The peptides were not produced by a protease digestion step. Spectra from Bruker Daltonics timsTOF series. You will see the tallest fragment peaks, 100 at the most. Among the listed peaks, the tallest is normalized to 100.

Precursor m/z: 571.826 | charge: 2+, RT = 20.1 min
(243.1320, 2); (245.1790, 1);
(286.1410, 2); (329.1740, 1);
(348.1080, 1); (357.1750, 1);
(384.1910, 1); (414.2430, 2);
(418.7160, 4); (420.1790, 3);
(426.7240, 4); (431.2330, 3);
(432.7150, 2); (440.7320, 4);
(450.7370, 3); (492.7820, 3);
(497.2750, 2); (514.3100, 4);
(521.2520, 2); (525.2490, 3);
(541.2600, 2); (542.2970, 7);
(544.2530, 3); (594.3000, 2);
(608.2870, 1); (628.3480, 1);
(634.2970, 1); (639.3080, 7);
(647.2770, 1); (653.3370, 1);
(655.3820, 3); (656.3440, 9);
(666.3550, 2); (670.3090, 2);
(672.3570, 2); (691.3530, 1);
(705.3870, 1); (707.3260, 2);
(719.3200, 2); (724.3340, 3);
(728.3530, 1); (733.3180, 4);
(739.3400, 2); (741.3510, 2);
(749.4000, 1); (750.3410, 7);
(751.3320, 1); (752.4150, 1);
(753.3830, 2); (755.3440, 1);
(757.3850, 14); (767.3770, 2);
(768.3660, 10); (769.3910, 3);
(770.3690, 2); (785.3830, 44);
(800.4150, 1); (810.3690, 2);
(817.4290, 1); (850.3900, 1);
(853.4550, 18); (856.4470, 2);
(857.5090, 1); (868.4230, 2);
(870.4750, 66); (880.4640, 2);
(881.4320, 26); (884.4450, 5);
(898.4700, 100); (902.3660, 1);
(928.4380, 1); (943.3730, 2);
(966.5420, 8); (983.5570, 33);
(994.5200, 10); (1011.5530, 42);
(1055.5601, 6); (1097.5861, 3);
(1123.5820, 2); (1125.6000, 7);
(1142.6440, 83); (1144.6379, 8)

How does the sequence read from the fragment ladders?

Given a precursor m/z of 571.826 and a charge of 2+, the neutral mass equals 1141.637 Da.

b-ion ladder, read starting at the N-terminus, from a single proton (1.007):
b? 414.2430: +413.2357 = a stretch of undetermined residues
b? 542.2970: +128.0540 = Q
b? 656.3440: +114.0470 = N
b? 785.3830: +129.0390 = E
b? 898.4700: +113.0870 = L/I
b? 1011.5530: +113.0830 = L/I
Mass difference, last b ion to MH+ minus H2O: 113.08 = L/I

That gives (413.2357 Da)QNELLL; these steps do not settle the rest. I and L are not distinguished.

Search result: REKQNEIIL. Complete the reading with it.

The gap of 413.2357 is REK, calculated 413.239.
Its calculated mass is 1141.646 Da, and the precursor gives 1141.637.

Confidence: 99%
Fragment matches:
- y7, 857.5090
- b3, 414.2430
- b4, 542.2970
- b5, 656.3440
- b6, 785.3830
- b7, 898.4700
- b8, 1011.5530
- b5-NH3, 639.3080
- b6-H2O, 767.3770
- b6-NH3, 768.3660
- b6-H2O^2, 384.1910
- b7-H2O, 880.4640
- b7-NH3, 881.4320
- b7-H2O^2, 440.7320
- b8-NH3, 994.5200
- b8-H2O^2, 497.2750
- a4, 514.3100
- a5, 628.3480
- a6, 757.3850
- a7, 870.4750
- a8, 983.5570
- parent, 1142.6440
- int. EI, 243.1320
- int. NEI, 357.1750